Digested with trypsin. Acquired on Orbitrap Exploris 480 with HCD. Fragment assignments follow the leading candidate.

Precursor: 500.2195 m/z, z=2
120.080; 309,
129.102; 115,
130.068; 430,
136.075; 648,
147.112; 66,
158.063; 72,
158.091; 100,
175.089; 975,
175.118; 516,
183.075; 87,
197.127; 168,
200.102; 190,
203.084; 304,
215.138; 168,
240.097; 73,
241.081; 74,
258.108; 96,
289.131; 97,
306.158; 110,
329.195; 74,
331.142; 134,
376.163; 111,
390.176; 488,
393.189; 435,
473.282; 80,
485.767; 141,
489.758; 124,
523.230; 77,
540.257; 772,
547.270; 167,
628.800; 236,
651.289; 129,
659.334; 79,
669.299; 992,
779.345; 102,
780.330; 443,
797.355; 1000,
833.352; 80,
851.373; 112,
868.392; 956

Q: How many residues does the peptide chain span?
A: It has 8 residues.

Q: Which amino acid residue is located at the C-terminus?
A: Arginine (R)

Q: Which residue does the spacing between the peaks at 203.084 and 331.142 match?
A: A residue mass of 128.059, that of glutamine (Q), matches the observed gap of 128.058.

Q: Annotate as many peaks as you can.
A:
- y_1+, 175.118
- y_2+, 306.158
- y_3+, 393.189
- y_4+, 540.257
- y_5+, 669.299
- y_6+, 797.355
- y_7+, 868.392
- b_2+, 203.084
- b_3+, 331.142
- y_1-NH3+, 158.091
- y_2-NH3+, 289.131
- y_3-NH3+, 376.163
- y_4-NH3+, 523.230
- y_5-H2O+, 651.289
- y_6-H2O+, 779.345
- y_6-NH3+, 780.330
- y_6-H2O++, 390.176
- y_7-NH3+, 851.373
- a_2+, 175.089
- internal AQ, 200.102
- internal QE-H2O, 240.097
- internal QE, 258.108
- immonium F, 120.080

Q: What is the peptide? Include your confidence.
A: MAQEFSMR (99%)

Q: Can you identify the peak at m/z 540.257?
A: The identity of the m/z 540.257 peak is y_4+: the last 4 residues (FSMR), charge 1+.

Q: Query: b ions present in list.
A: b2 and b3.